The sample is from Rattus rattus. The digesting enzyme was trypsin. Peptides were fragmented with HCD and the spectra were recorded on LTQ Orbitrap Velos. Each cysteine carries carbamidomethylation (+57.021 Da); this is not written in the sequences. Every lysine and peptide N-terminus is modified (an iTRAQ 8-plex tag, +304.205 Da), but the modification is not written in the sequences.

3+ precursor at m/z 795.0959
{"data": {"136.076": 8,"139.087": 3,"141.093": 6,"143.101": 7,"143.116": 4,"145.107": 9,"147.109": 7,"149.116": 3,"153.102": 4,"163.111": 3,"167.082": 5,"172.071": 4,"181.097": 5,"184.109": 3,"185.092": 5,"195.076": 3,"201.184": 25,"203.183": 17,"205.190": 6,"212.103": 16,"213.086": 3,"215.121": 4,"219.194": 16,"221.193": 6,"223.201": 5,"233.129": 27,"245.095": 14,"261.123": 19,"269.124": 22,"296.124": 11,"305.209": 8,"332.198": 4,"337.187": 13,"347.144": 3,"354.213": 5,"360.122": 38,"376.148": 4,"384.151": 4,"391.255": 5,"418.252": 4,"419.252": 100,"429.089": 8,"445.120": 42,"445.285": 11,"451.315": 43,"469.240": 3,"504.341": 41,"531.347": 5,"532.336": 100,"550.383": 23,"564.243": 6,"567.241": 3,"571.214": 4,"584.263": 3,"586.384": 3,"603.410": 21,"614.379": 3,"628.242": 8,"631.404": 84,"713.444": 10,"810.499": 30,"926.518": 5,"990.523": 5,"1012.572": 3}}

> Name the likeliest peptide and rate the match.
NLVPM[Oxidation]DPNGLSDPYVK (high)

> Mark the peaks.
b1: 419.252
b2: 532.336
b3: 631.404
y1: 451.315
a2: 504.341
PM[Oxidation]D internal: 360.122
y4: 810.499
PY-CO internal: 233.129
y2: 550.383
PNG internal: 269.124
a3: 603.410
PY internal: 261.123
PN internal: 212.103
PM[Oxidation] internal: 245.095
y3: 713.444
PM[Oxidation]DPNG internal: 628.242
whole tag: 305.209
imm. Y: 136.076
DP-CO internal: 185.092
b6-CH4SO: 926.518
b6: 990.523
a1: 391.255
DPY internal: 376.148
DPNG internal: 384.151
NG internal: 172.071
PM[Oxidation]DPN internal: 571.214
PN-CO internal: 184.109
b3-NH3: 614.379
PNGLSD internal: 584.263
PNGLS internal: 469.240
DP internal: 213.086

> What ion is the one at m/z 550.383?
The peak at m/z 550.383 is assigned to y2, which represents the last 2 residues (VK), charge 1+.